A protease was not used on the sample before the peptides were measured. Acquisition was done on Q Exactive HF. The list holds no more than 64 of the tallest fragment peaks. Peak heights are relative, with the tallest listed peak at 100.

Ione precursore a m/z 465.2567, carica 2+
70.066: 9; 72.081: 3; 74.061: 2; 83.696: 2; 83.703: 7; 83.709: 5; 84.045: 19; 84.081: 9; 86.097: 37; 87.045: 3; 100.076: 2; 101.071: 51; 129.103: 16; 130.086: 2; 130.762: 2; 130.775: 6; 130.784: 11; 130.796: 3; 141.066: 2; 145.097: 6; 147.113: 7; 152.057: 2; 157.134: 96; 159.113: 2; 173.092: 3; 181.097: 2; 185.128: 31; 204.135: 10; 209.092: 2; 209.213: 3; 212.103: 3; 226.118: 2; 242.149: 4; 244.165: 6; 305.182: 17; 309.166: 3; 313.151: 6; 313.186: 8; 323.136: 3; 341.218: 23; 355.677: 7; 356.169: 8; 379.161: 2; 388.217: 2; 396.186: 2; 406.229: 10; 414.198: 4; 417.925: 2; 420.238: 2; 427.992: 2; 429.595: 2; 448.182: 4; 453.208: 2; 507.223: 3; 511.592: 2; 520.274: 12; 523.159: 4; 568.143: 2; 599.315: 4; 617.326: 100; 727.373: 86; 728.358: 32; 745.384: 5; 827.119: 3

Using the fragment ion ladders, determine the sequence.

Charge 2+ and m/z 465.2567 put the neutral mass of the precursor at 928.499 Da.

y series from the C-terminal end, starting value H2O + H+ (19.018):
y1 147.113: +128.095 = K
y2 204.135: +57.022 = G
y3 305.182: +101.047 = T
y4 406.229: +101.047 = T
y5 520.274: +114.045 = N
y6 617.326: +97.052 = P
y7 745.384: +128.058 = Q
Subtracting the last y ion from MH+: 184.12 = tentatively A + L/I, order unknown

For the b series, read from the N-terminus and start from a proton (1.007):
b2 185.128: +184.121 = tentatively A + L/I, order unknown
b3 313.186: +128.058 = Q

That gives <184.121>QPNTTGK; these steps do not settle the rest.

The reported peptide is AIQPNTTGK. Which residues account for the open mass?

AI weighs 184.121, for the gap of 184.121.
Peptide mass: 928.498 Da (calculated).

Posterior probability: 99%
Annotated peaks:
y1: 147.113
y2: 204.135
y3: 305.182
y4: 406.229
y5: 520.274
y6: 617.326
y6++: 309.166
y7: 745.384
b2: 185.128
b3: 313.186
y1-H2O: 129.103
y1-NH3: 130.086
y4-H2O: 388.217
y6-H2O: 599.315
y7-H2O: 727.373
y7-NH3: 728.358
a2: 157.134
internal-PN: 212.103
internal-QP: 226.118
internal-IQ: 242.149
internal-PNT: 313.151
internal-PNTT: 414.198
immonium P: 70.066
immonium T: 74.061
immonium Q-NH3: 84.045
immonium K-NH3: 84.081
immonium L/I: 86.097
immonium Q: 101.071